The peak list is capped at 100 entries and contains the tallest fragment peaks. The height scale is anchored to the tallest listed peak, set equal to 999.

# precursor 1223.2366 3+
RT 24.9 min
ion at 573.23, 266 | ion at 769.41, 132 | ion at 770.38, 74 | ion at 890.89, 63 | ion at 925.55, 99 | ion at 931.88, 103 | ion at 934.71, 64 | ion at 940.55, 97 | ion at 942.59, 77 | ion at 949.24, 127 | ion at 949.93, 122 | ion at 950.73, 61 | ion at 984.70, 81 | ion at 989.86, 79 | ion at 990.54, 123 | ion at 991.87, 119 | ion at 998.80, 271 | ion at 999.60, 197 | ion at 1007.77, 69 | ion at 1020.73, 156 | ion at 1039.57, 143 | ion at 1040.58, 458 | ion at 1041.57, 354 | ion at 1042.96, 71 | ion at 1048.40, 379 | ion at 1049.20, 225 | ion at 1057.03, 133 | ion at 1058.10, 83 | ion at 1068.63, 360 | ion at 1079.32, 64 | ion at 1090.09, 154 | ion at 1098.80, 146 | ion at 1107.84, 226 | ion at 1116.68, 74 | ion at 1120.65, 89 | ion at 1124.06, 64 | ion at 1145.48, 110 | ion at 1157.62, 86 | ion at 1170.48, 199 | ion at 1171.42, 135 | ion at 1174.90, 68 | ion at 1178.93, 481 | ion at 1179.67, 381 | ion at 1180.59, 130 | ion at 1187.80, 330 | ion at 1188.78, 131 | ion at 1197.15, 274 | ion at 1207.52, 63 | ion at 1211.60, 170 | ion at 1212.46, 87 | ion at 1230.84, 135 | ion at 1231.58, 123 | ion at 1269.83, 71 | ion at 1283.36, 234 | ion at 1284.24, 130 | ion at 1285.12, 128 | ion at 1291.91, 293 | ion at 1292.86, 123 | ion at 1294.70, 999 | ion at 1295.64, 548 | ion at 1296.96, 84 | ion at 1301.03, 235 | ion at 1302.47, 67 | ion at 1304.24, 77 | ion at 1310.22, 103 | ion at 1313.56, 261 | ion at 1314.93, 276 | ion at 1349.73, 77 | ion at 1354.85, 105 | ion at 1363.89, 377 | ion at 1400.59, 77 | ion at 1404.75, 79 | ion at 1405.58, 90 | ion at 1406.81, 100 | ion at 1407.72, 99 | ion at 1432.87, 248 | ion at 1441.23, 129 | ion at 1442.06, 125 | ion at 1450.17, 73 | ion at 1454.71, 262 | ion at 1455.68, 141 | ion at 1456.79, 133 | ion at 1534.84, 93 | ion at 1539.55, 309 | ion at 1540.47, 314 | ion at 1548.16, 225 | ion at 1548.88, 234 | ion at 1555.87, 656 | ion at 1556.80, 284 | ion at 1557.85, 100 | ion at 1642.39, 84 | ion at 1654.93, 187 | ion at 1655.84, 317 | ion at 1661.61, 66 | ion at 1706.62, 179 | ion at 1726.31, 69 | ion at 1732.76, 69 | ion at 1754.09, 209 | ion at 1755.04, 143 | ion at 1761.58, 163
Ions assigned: 1294.70: y12+, 1555.87: y14+, 1295.64: y12+ isotope, 1363.89: y24++, 1068.63: y10+, 1187.80: b20++, 1556.80: y14+ isotope, 573.23: y5+, 1454.71: y13+, 1301.03: b22++, 1107.84: b19++, 1548.16: b27++, 1754.09: y16+, 1654.93: y15+, 1706.62: y30++, 1761.58: b31++ or y31-H2O++, 1755.04: y16+ isotope, 1455.68: y13+ isotope, 1057.03: b18++, 769.41: y7+, 1441.23: b25-H2O++, 942.59: b8+, 770.38: y7+ isotope, 1450.17: b25++, 1007.77: b17++, 1661.61: b29++
Proposed peptide: QKEQSEPDNRDEEESIVVTC(+57.02)PEPTTPVPEEAK (very strong)
Formula: C152H243N41O62S
Mass error: +1.0 ppm
Cleavages seen: 11 of 31
Protein match: Dihydrolipoamide acetyltransferase component of pyruvate dehydrogenase complex (B2M23_13210, A0AAC9W3U6)
Location: 357-388
Neutral mass: 3666.688 Da
Order taken from the database: Q1-K2, E3-D8, N9-I16, P21-E22, P23-T25, P26-V27, P28-E29, E30-K32

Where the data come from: In terms of species, the sample is from Eubacterium limosum. Sample conditions: strain: ATCC 8486; material: cells; medium: defined medium with 50 mM proline betaine; treatment: growth substrate proline betaine. Protease for the digest: trypsin. Spectra were acquired on Orbitrap Fusion. Low-resolution MS/MS; allow 0.5 m/z on fragment masses.